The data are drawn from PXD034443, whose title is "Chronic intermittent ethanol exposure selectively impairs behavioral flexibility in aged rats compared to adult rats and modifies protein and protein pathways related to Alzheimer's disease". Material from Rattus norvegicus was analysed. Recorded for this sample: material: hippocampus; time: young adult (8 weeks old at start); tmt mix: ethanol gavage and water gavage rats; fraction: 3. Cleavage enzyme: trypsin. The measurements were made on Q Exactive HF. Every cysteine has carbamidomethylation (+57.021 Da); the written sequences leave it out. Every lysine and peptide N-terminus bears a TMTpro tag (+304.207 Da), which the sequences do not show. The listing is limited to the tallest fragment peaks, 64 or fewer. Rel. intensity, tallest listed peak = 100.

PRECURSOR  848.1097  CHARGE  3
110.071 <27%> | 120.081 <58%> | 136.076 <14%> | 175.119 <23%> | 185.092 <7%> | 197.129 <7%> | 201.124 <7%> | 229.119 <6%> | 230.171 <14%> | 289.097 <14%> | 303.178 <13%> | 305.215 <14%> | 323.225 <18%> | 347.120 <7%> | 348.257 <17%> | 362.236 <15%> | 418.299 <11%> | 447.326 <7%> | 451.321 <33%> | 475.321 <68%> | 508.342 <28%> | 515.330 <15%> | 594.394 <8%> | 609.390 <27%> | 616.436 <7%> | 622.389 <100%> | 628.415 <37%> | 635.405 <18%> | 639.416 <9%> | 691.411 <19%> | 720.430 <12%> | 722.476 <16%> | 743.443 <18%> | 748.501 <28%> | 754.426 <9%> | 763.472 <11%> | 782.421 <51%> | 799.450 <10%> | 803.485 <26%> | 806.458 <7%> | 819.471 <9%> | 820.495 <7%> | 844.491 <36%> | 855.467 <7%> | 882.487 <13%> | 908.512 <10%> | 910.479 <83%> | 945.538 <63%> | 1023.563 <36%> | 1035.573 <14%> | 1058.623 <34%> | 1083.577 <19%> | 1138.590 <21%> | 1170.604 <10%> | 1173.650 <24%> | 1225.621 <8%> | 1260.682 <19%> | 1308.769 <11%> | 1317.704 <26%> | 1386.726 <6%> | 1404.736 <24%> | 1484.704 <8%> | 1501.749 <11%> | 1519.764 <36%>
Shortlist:
1) GIFCQIDSGSDLTTDLIVQR (99%)
Calculated mass: 2541.3069 Da
Matched intensity: 67%
Measured neutral mass: 2541.307 Da
Stretches of unproven order: I17-V18
Annotation: y1 +R 175.119, y2 +Q 303.178, y4 +IV 515.330, y5 +L 628.415, y6 +D 743.443, y7 +T 844.491, y8 +T 945.538, y9 +L 1058.623, y10 +D 1173.650, y11 +S 1260.682, y12 +G 1317.704, y13 +S 1404.736, y14 +D 1519.764, b1 +G 362.236, b2 +I 475.321, b3 +F 622.389, b4 +C 782.421, b5 +Q 910.479, b6 +I 1023.563, b7 +D 1138.590, b8 +S 1225.621, b11 +GSD 1484.704, y13-H2O 1386.726, y14-H2O 1501.749, a2 447.326, a3 594.394, a4 754.426, a5 882.487, internal ID-CO 201.124, internal ID 229.119, internal CQ 289.097, internal DSGS 347.120, imm F 120.081, cleaved tag 305.215